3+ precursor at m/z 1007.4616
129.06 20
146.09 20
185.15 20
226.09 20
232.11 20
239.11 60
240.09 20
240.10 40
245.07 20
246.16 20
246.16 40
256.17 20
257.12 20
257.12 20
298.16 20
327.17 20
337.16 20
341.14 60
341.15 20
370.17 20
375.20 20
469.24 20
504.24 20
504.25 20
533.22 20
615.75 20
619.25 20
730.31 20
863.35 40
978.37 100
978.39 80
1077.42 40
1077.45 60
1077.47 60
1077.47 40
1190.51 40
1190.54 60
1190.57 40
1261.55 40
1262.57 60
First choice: QQPAGDKS[Phospho]PEEADAAALALVDDEDEEAR
Certainty: highly likely, 90%
Mods: phosphorylation on S8; Formula: C120H191N34O55P; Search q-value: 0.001; From protein: non-specific serine/threonine protein kinase (CHLRE_06g248850v5, A0A2K3DLV0); Residues: 353-380
Explained peaks: 246.16 y2 | 375.20 y3 | 504.24 y4 | 863.35 y7 | 978.37 y8 | 1077.45 y9 | 1190.51 y10 | 1261.55 y11 | 257.12 b2 | 730.31 y6-H2O | 239.11 b2-H2O | 240.10 b2-NH3 | 337.16 b3-NH3 | 469.24 int(PAGDK)

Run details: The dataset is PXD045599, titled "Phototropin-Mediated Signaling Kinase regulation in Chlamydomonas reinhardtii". The analysed material came from Chlamydomonas reinhardtii. Digested with trypsin. Recorded on TripleTOF 5600.